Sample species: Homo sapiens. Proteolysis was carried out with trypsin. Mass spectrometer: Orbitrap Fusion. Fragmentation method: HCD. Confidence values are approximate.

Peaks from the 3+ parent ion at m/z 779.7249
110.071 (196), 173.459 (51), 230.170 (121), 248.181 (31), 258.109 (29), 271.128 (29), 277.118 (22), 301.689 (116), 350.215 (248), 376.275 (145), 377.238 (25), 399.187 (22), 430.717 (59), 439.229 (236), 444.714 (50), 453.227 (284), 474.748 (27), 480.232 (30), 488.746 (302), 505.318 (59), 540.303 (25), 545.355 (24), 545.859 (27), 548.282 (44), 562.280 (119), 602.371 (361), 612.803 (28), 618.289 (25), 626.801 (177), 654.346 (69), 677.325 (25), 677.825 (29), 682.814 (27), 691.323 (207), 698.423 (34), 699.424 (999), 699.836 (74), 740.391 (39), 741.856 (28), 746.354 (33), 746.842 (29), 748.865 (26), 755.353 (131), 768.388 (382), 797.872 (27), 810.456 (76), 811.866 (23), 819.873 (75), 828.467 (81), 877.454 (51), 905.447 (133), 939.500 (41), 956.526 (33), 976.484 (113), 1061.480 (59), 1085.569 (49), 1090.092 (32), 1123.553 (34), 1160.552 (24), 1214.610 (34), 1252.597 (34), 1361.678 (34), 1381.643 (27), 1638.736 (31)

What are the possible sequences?
[TMT6plex]-FYNNHAFEEQEPPEK[TMT6plex]
Confidence in the match: 0.99

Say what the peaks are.
376.275 -> y1, 505.318 -> y2, 602.371 -> y3, 301.689 -> y3++, 699.424 -> y4, 350.215 -> y4++, 828.467 -> y5, 956.526 -> y6, 1085.569 -> y7, 1214.610 -> y8, 1361.678 -> y9, 377.238 -> b1, 540.303 -> b2, 654.346 -> b3, 768.388 -> b4, 905.447 -> b5, 453.227 -> b5++, 976.484 -> b6, 488.746 -> b6++, 1123.553 -> b7, 562.280 -> b7++, 1252.597 -> b8, 626.801 -> b8++, 1381.643 -> b9, 691.323 -> b9++, 755.353 -> b10++, 1638.736 -> b11, 819.873 -> b11++, 810.456 -> y5-H2O, 939.500 -> y6-NH3, 444.714 -> b5-NH3++, 480.232 -> b6-NH3++, 618.289 -> b8-NH3++, 682.814 -> b9-NH3++, 746.354 -> b10-H2O++, 746.842 -> b10-NH3++, 740.391 -> a4, 877.454 -> a5, 258.109 -> int. EQ, 277.118 -> int. FE, 110.071 -> imm H, 230.170 -> tag ion